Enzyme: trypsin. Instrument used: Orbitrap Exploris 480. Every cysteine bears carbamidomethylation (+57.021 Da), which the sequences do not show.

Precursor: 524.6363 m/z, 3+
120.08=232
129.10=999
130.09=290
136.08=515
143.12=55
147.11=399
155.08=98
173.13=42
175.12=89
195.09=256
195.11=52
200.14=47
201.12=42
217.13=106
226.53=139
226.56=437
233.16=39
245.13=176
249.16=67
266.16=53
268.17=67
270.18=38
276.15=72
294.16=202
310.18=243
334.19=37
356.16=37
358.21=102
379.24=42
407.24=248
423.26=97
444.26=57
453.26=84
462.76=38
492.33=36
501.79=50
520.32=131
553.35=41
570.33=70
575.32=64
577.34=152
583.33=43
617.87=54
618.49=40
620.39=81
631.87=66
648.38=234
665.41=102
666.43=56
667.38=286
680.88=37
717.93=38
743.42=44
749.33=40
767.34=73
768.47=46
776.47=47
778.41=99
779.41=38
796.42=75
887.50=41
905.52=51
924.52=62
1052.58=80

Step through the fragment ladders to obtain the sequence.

The precursor is at m/z 524.6363, its charge is 3+, and its neutral mass is 1570.887 Da.

Stepping through the y ions from the C-terminus, beginning from water plus a proton (19.018):
y1 147.11: +128.09 = K
y2 310.18: +163.07 = Y
y3 423.26: +113.08 = L/I
y4 570.33: +147.07 = F
y5 667.38: +97.05 = P
y6 796.42: +129.04 = E
y7 924.52: +128.10 = K
y? 1052.58: +128.06 = a gap, perhaps Q, or A + G
Last y ion to MH+: 519.31 = an open gap

b series, N-terminal residue first, counted from a proton (1.007):
b2 195.09: +194.08 = a gap, perhaps G + H
b3 294.16: +99.07 = V
b4 407.24: +113.08 = L/I
b5 520.32: +113.08 = L/I
b6 577.34: +57.02 = G
b7 648.38: +71.04 = A
b8 776.47: +128.09 = K
b9 905.52: +129.05 = E

These steps get as far as {194.08}VLLGAKEPFLYK, leaving the gaps open. L = Leu or Ile.

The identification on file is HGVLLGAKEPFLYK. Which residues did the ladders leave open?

HG accounts for the 194.08 gap (calc. 194.080).
Total: 1570.887 Da calculated, 1570.887 Da from the precursor.

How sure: secure, 99%
Assigned peaks:
ion	m/z
y1	147.11
y2	310.18
y3	423.26
y4	570.33
y5	667.38
y5^2	334.19
y6	796.42
y7	924.52
y7^2	462.76
y9	1052.58
y10^2	583.33
y13^2	717.93
b2	195.09
b3	294.16
b4	407.24
b5	520.32
b6	577.34
b7	648.38
b8	776.47
b9	905.52
b9^2	453.26
b10^2	501.79
b11^2	575.32
b12^2	631.87
y1-H2O	129.10
y1-NH3	130.09
y6-H2O	778.41
y6-NH3	779.41
b3-H2O	276.15
b9-H2O	887.50
b9-H2O^2	444.26
a3	266.16
a4	379.24
a5	492.33
a7	620.39
int AK	200.14
int PF-CO	217.13
int PF	245.13
int GVL	270.18
int PFL	358.21
imm. F	120.08
imm. Y	136.08